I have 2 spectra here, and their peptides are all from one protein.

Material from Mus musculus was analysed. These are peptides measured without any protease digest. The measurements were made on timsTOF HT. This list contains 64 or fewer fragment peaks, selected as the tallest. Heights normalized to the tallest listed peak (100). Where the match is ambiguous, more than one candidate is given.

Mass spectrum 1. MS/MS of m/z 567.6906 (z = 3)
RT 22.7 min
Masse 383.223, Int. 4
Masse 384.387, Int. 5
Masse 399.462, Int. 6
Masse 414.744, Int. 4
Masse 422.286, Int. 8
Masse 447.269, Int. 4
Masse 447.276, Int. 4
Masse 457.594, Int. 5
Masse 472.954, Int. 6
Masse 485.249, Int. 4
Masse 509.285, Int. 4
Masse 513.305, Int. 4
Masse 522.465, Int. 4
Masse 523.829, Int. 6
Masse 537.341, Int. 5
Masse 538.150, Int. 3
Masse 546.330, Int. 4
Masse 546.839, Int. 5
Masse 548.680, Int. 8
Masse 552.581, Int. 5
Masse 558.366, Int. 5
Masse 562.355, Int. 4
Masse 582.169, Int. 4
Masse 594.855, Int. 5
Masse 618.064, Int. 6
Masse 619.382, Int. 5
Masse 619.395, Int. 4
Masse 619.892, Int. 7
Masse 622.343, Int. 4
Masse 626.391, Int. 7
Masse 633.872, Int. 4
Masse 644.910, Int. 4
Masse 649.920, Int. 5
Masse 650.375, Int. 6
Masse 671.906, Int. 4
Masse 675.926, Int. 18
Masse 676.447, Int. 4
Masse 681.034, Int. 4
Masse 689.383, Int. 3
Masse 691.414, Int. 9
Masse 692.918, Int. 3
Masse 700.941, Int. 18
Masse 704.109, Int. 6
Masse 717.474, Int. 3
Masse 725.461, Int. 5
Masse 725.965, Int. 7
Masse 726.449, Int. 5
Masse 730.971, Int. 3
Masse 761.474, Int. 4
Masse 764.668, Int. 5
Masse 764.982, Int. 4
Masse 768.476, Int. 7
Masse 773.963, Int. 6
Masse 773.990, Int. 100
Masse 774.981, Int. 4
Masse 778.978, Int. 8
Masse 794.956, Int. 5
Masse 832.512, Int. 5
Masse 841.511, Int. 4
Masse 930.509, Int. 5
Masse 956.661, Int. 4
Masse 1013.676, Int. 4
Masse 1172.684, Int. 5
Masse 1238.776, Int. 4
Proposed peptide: GPPVIHSGIKDLKVLK
Probability: 0.99
Runners-up: -
Assigned peaks: {"773.990": "y14++", "675.926": "y12++", "548.680": "y15+++", "422.286": "y7++", "725.965": "y13++ isotope", "619.382": "y11++", "725.461": "y13++", "764.982": "y14-H2O++", "671.906": "b13++", "956.661": "y8", "1013.676": "y9", "447.269": "int. PVIH"}

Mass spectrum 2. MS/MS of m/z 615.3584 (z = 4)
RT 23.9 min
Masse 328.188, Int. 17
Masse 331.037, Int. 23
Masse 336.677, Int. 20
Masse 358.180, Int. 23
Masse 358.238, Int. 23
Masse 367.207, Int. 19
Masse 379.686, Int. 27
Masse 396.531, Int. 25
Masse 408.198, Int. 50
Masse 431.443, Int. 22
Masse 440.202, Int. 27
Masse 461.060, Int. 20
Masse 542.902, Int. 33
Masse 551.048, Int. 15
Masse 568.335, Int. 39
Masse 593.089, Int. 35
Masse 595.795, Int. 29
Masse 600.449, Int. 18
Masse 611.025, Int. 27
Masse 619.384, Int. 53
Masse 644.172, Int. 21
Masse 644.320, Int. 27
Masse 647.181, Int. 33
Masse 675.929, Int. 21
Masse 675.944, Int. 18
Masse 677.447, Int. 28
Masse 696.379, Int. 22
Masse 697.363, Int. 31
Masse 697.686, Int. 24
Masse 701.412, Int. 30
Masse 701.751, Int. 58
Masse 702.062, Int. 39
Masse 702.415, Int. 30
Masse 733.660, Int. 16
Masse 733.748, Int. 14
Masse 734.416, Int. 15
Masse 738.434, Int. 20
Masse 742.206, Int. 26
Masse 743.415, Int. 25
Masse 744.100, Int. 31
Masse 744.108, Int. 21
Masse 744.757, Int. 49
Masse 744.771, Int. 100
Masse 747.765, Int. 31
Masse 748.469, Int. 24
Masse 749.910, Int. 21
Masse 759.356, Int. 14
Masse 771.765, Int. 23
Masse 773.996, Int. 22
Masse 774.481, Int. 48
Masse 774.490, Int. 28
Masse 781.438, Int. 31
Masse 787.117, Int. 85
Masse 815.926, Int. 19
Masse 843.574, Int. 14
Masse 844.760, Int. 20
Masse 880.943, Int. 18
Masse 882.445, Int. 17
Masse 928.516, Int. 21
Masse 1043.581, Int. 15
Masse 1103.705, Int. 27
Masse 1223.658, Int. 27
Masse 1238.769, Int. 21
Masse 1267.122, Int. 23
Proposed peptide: VEQMRNGPPVIHSGIKDLKVLK
Probability: 0.99
Runners-up: -
Assigned peaks: {"787.117": "y21+++", "701.751": "y19+++ isotope", "619.384": "y11++", "408.198": "b7++", "744.100": "y20+++", "701.412": "y19+++", "644.320": "b5", "379.686": "b6++", "358.238": "y6++", "773.996": "y14++", "675.929": "y12++", "600.449": "y5", "733.748": "b20+++", "843.574": "y7"}

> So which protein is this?
Uricase (Uox, P25688).

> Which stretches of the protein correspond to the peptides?
VEQMRNGPPVIHSGIKDLKVLK (143-164), GPPVIHSGIKDLKVLK (149-164).

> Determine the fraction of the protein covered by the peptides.
7%, that is 22 of 303 residues.